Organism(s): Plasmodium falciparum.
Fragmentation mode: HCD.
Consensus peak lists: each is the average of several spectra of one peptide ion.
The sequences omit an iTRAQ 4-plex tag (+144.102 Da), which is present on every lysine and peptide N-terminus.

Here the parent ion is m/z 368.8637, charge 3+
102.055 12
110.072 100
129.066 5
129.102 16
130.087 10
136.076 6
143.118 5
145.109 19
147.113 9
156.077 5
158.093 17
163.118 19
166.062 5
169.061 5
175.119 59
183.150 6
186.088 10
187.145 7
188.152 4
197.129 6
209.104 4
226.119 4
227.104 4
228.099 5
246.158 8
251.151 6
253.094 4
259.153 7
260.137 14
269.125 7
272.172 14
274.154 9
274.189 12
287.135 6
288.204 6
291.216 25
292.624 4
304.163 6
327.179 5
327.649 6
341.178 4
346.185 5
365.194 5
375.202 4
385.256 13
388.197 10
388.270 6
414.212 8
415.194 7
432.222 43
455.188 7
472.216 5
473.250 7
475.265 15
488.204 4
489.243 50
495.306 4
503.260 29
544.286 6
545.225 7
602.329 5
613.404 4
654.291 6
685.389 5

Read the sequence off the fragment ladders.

Since the precursor at m/z 368.8637 has charge 3+, its neutral mass is 1103.569 Da.

y ladder (C-terminus first), start = water + proton (19.018):
y1 175.119: +156.101 = R
y2 304.163: +129.044 = E
y4 489.243: +185.080 = maybe A + N, or G + Q; order not shown
y5 602.329: +113.086 = L/I
MH+ - last y ion: 502.25 = an unassigned stretch

In the b series, reading runs from the N-terminus and begins at a proton (1.007):
b1 274.154: +273.147 = E with the terminal +144.10
b2 375.202: +101.048 = T
b3 432.222: +57.020 = G
b4 503.260: +71.038 = A

Sequence with mass gaps: ETGAL(185.080 Da)ER. L is written for L/I.

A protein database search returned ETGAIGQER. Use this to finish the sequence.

Gap 185.080 -> GQ (185.080)
The whole peptide comes to 1103.569 Da, against 1103.569 measured.

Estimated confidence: secure, 99%
Identified fragments:
175.119,y1
304.163,y2
489.243,y4
602.329,y5
274.154,b1
375.202,b2
432.222,b3
503.260,b4
158.093,y1-NH3
287.135,y2-NH3
415.194,y3-NH3
472.216,y4-NH3
414.212,b3-H2O
246.158,a1
475.265,a4
102.055,imm(E)
145.109,cleaved tag